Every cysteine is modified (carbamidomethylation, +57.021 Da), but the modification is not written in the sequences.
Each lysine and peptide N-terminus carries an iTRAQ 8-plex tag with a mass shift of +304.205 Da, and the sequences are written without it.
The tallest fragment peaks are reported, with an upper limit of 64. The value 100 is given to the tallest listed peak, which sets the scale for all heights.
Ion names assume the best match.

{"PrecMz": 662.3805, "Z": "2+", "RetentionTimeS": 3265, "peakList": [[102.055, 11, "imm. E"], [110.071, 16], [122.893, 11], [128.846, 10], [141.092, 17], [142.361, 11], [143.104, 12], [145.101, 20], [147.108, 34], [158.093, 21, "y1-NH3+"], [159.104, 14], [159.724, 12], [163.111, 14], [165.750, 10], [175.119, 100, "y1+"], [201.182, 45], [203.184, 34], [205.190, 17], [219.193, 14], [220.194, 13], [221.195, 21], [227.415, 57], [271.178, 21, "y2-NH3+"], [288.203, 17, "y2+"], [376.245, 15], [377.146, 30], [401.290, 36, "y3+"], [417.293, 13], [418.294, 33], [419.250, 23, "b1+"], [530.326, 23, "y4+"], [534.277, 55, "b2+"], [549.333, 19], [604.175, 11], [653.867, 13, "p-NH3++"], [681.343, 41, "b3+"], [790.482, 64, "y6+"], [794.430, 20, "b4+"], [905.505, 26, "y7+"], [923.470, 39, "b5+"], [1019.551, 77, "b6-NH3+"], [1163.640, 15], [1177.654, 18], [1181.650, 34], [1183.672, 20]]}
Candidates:
1. NDFLELLR, 99%
Modifications: only the fixed ones; Chemical formula: C53[13C]7H98N15[15N]O17; Theoretical neutral mass: 1322.7501 Da; Precursor error: -2.8 ppm; Backbone bonds with an ion: 7 of 7; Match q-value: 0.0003; Observed mass: 1322.746 Da; Residues the ladder does not order: none

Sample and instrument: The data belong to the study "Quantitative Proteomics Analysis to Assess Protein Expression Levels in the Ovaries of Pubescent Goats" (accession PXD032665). Organism of origin: Capra hircus. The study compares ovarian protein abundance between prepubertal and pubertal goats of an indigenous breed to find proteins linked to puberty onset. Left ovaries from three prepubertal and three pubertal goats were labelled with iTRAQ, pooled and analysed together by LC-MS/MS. Conditions of this sample: strain: Anhui white goat; material: ovary; itraq mix: prepubertal and pubertal ovaries. Protein cleavage by trypsin. MS used: Q Exactive HF.